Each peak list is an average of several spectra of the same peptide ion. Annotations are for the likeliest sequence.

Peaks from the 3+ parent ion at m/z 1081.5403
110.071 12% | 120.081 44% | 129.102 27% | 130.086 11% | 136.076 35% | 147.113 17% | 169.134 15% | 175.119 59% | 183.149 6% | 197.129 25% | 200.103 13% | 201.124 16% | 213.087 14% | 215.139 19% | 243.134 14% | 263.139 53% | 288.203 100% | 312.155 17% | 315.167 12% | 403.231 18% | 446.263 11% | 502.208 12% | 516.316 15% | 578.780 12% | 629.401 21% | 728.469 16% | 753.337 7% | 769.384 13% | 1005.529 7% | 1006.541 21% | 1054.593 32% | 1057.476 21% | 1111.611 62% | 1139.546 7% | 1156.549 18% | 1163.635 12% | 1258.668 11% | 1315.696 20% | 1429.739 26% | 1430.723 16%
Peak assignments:
| m/z | ion |
|---|---|
| 175.119 | y1 |
| 288.203 | y2 |
| 403.231 | y3 |
| 516.316 | y4 |
| 629.401 | y5 |
| 728.469 | y6 |
| 1054.593 | y9 |
| 1111.611 | y10 |
| 1258.668 | y11 |
| 1315.696 | y12 |
| 1430.723 | y13 |
| 243.134 | b2 |
| 1057.476 | b9 |
| 1156.549 | b10 |
| 215.139 | a2 |
| 200.103 | AQ internal |
| 201.124 | TV internal |
| 120.081 | immonium F |
Peptide: EIAQQTEQEVVEVETVN(deam)GFGPNDVILDIR
Confidence: 99%
Mods: deamidation on N17
Theoretical neutral mass: 3241.5990 Da
Cleavages seen: 14 of 28
Organism: Escherichia coli

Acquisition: Sampled organism(s): Escherichia coli. MS2 fragmentation method: HCD.